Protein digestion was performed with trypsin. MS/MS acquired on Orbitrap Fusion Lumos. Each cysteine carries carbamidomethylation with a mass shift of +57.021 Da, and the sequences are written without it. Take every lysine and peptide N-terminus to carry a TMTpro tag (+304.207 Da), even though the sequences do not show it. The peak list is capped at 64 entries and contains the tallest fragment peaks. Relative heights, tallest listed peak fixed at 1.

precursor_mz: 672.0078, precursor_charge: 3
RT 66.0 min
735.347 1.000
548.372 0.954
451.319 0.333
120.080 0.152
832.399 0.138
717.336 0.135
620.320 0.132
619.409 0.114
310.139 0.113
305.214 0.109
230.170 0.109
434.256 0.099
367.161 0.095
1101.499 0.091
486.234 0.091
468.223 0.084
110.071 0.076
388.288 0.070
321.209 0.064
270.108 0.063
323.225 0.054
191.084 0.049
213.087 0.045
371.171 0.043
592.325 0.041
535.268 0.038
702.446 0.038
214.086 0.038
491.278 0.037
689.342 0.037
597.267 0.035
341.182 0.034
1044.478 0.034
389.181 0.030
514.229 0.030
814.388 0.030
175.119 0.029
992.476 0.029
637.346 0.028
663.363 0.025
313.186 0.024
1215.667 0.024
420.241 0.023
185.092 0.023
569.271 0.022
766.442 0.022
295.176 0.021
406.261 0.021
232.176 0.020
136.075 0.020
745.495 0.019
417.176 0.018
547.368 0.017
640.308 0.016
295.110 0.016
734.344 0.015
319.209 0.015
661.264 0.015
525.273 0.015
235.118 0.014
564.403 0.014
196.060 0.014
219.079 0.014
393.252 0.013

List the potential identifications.
EGEDPPDGFM[Oxidation]APK
Estimated confidence: 99%

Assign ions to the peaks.
451.32: y1, 548.37: y2, 619.41: y3, 766.44: y4, 434.26: b1, 491.28: b2, 620.32: b3, 735.35: b4, 832.40: b5, 1044.48: b7, 1101.50: b8, 702.45: y4-CH4SO, 1215.67: y9-CH4SO, 689.34: y10-NH3 2+, 717.34: b4-H2O, 814.39: b5-H2O, 406.26: a1, 592.33: a3, 185.09: internal DP-CO, 191.08: internal M[Oxidation]A-CO, 213.09: internal DP, 219.08: internal M[Oxidation]A, 270.11: internal PDG, 295.11: internal FM[Oxidation], 310.14: internal DPP, 367.16: internal PPDG, 417.18: internal PDGF, 514.23: internal PPDGF, 661.26: internal PPDGFM[Oxidation], 120.08: imm F, 305.21: whole tag

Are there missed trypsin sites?
None.

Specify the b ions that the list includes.
b1, b2, b3, b4, b5, b7 and b8.

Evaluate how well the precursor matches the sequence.
Since the calculated m/z is 672.0076, the error works out to +0.3 ppm.

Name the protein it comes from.
Bifunctional 3'-phosphoadenosine 5'-phosphosulfate synthase 2 (Papss2, O88428), residues 593 to 605 (shared; other genes: 1).